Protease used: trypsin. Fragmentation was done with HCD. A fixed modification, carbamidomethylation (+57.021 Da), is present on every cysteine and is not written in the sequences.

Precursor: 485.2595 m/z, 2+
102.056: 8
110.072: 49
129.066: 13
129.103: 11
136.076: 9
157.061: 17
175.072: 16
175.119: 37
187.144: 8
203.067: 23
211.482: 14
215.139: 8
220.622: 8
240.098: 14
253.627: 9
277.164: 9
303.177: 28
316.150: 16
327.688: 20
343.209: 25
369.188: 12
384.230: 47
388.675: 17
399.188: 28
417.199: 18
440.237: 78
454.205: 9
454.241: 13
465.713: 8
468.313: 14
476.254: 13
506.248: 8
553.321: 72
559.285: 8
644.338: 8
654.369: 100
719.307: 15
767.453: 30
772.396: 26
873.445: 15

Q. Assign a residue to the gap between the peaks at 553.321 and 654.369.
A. Difference 101.048, in line with threonine (T) (residue mass 101.048).

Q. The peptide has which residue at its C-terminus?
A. Residue: arginine (R).

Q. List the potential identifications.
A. SDLTIHQR - confident, 99%

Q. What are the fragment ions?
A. 175.119 [y1] | 303.177 [y2] | 440.237 [y3] | 553.321 [y4] | 277.164 [y4++] | 654.369 [y5] | 327.688 [y5++] | 767.453 [y6] | 384.230 [y6++] | 203.067 [b2] | 316.150 [b3] | 417.199 [b4] | 399.188 [b4-H2O] | 175.072 [a2] | 476.254 [p-H2O++] | 187.144 [int(LT-CO)] | 215.139 [int(LT)] | 110.072 [imm(H)]